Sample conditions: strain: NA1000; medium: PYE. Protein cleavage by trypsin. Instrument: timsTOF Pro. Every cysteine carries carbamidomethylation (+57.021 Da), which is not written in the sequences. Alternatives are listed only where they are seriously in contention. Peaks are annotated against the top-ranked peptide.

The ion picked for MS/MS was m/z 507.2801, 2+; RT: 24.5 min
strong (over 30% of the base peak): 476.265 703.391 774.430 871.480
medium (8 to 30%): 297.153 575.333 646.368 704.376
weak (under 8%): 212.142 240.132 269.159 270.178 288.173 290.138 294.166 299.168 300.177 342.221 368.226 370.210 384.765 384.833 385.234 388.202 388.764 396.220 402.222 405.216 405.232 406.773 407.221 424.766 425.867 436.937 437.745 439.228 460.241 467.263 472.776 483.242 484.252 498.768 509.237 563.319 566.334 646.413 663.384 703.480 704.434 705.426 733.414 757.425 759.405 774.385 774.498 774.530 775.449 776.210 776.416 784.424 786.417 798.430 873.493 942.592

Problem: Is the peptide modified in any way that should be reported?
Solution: No, nothing to report.

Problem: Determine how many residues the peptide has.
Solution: It contains 11 residues.

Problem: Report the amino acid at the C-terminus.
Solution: It is arginine (R).

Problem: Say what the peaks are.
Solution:
405.232 → y3
476.265 → y4
575.333 → y5
288.173 → y5^2
646.368 → y6
703.391 → y7
774.430 → y8
871.480 → y9
240.132 → b3
439.228 → b6
388.202 → y3-NH3
212.142 → a3
498.768 → prec-NH3^2
270.178 → VAV internal
297.153 → APAG internal
396.220 → PAGAV internal
467.263 → PAGAVA internal

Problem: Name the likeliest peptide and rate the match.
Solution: AAPAGAVAVMR [high, 99%]

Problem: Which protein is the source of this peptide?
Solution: Major facilitator superfamily transporter (CCNA_00025, A0A0H3C3L7), residues 392 to 402.

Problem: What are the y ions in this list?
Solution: y3, y4, y5, y6, y7, y8 and y9.

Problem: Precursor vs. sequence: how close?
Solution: Computed m/z 507.2817, giving -3.1 ppm error.

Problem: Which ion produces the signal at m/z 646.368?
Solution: The peak at m/z 646.368 belongs to y6, i.e. the last 6 residues (AVAVMR), charge 1+.